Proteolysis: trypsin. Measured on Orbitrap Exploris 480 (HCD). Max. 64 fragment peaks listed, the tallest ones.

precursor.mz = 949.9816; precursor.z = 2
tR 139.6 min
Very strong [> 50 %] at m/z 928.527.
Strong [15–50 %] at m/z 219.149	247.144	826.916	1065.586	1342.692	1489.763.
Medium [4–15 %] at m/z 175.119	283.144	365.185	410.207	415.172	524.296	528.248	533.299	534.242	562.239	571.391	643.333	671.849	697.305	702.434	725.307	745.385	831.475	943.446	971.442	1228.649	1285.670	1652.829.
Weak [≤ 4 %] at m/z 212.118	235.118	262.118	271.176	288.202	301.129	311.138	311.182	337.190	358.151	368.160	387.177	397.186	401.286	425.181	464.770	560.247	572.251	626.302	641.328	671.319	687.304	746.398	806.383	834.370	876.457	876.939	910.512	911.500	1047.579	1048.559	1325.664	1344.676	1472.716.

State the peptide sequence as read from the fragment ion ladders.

Taking the precursor at m/z 949.9816 with its charge of 2+, we get a neutral mass of 1897.949 Da.

y ions read from the C-terminal end; the starting point is water plus a proton (19.018):
y1 175.119: +156.101 = R
y2 288.202: +113.083 = L/I
y3 401.286: +113.084 = L/I
y5 571.391: +170.105 = perhaps A + V, or G + L/I (order unknown)
y6 702.434: +131.043 = M
y7 831.475: +129.041 = E
y8 928.527: +97.052 = P
y9 1065.586: +137.059 = H
y10 1228.649: +163.063 = Y
y11 1285.670: +57.021 = G
y12 1342.692: +57.022 = G
y13 1489.763: +147.071 = F
y14 1652.829: +163.066 = Y
Step from the final y ion to the whole peptide (MH+): 246.13 = perhaps F + V (order unknown)

b series from the N-terminal end, starting value H+ (1.007):
b2 247.144: +246.137 = perhaps F + V (order unknown)
b3 410.207: +163.063 = Y
b? 671.319: +261.112 = perhaps F + N (order unknown)
b? 971.442: +300.123 = perhaps H + Y, or N + W (order unknown)

Sequence with mass gaps: <246.137>YFGGYHPEM<170.105>LLR. L stands for leucine or isoleucine, which have the same mass.

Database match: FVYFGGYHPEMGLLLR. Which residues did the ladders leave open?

- FV: calculated 246.137, observed 246.137
- GL: calculated 170.106, observed 170.105
Whole peptide: calculated 1897.955 Da, measured 1897.949.

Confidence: secure, 99%
Labelled peaks: 928.527 y_8 | 1342.692 y_12 | 247.144 b_2 | 219.149 a_2 | 1065.586 y_9 | 1489.763 y_13 | 826.916 y_14 2+ | 1652.829 y_14 | 175.119 y_1 | 745.385 y_13 2+ | 1285.670 y_11 | 702.434 y_6 | 410.207 b_3 | 533.299 y_9 2+ | 283.144 int YF-CO | 1228.649 y_10 | 671.849 y_12 2+ | 943.446 a_8 | 971.442 b_8 | 571.391 y_5 | 831.475 y_7 | 643.333 y_11 2+ | 415.172 int GGYH | 524.296 y_9-H2O 2+ | 528.248 int PEMGL | 311.138 int YF | 425.181 int YFGG | 911.500 y_8-NH3 | 358.151 int GYH | 288.202 y_2 | 464.770 y_8 2+ | 401.286 y_3 | 368.160 int YFG | 301.129 int YH | 262.118 int FGG | 876.457 y_15 2+ | 1325.664 y_12-NH3 | 271.176 y_2-NH3 | 806.383 b_14 2+ | 641.328 int PEMGLL | 671.319 b_6 | 235.118 int HP | 1048.559 y_9-NH3 | 910.512 y_8-H2O | 1047.579 y_9-H2O